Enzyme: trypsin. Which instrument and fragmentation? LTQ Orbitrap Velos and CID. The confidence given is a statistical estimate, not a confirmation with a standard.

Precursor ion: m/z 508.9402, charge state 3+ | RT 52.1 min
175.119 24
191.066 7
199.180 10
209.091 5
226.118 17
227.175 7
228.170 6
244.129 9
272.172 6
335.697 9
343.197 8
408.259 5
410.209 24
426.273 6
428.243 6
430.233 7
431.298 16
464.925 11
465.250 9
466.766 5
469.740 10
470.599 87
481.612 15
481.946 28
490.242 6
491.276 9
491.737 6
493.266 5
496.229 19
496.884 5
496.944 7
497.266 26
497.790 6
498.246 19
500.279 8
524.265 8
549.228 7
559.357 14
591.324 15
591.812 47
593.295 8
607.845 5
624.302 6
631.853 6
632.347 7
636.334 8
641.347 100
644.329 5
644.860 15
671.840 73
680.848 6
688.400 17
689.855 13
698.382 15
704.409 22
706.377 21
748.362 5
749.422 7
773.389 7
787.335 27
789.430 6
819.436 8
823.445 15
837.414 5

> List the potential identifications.
1) DKVSYLMEQGKVK (very strong)

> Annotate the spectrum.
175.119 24 unassigned
191.066 7 unassigned
199.180 10 unassigned
209.091 5 unassigned
226.118 17 b2-H2O
227.175 7 unassigned
228.170 6 y2-H2O
244.129 9 b2
272.172 6 unassigned
335.697 9 y6-H2O++
343.197 8 b3
408.259 5 unassigned
410.209 24 b7-H2O++
426.273 6 unassigned
428.243 6 unassigned
430.233 7 b4
431.298 16 y4
464.925 11 unassigned
465.250 9 unassigned
466.766 5 y8++
469.740 10 unassigned
470.599 87 y12+++
481.612 15 unassigned
481.946 28 unassigned
490.242 6 unassigned
491.276 9 unassigned
491.737 6 unassigned
493.266 5 unassigned
496.229 19 unassigned
496.884 5 unassigned
496.944 7 unassigned
497.266 26 unassigned
497.790 6 unassigned
498.246 19 unassigned
500.279 8 unassigned
524.265 8 unassigned
549.228 7 unassigned
559.357 14 y5
591.324 15 unassigned
591.812 47 y10++
593.295 8 b5
607.845 5 unassigned
624.302 6 unassigned
631.853 6 unassigned
632.347 7 y11-H2O++
636.334 8 unassigned
641.347 100 y11++
644.329 5 unassigned
644.860 15 unassigned
671.840 73 unassigned
680.848 6 b12-H2O++
688.400 17 y6
689.855 13 b12++
698.382 15 unassigned
704.409 22 unassigned
706.377 21 b6
748.362 5 unassigned
749.422 7 unassigned
773.389 7 unassigned
787.335 27 unassigned
789.430 6 unassigned
819.436 8 y7
823.445 15 unassigned
837.414 5 b7